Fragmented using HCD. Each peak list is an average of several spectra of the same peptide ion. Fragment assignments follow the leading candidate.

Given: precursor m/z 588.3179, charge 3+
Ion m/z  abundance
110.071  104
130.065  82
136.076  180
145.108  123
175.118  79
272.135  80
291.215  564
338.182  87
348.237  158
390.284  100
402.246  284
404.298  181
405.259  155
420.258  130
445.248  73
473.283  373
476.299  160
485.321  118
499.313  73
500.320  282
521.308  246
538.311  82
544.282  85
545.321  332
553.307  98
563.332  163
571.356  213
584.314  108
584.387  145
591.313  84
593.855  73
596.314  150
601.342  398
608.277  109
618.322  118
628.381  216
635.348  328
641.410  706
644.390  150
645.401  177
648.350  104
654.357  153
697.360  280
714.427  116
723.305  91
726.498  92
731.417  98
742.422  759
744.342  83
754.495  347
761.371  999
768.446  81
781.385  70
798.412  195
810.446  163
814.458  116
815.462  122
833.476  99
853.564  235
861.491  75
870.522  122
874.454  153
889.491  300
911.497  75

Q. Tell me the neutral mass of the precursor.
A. That works out to 1761.932 Da: (m/z − 1.00728) × 3.

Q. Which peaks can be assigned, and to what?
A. y1 +R 175.12 | y3 +LN 402.25 | y4 +A 473.28 | y5 +Q 601.34 | y6 +C[Carbamidomethyl] 761.37 | y7 +I 874.45 | b3 +[iTRAQ4plex]-LLE 500.32 | b4 +A 571.36 | b5 +G 628.38 | b6 +N 742.42 | b7 +F 889.49 | y2-NH3 272.14 | y5-NH3 584.31 | y6-NH3 744.34 | a6 714.43 | a7 861.49 | intact tag 145.11

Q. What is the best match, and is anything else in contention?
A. [iTRAQ4plex]-LLEAGNFIC[Carbamidomethyl]QALNR, confident, 99%

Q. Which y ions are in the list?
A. y1, y3, y4, y5, y6 and y7.

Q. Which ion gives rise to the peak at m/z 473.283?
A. m/z 473.283 corresponds to y4, i.e. the last 4 residues (ALNR), charge 1+.

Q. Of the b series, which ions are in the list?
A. b3, b4, b5, b6 and b7.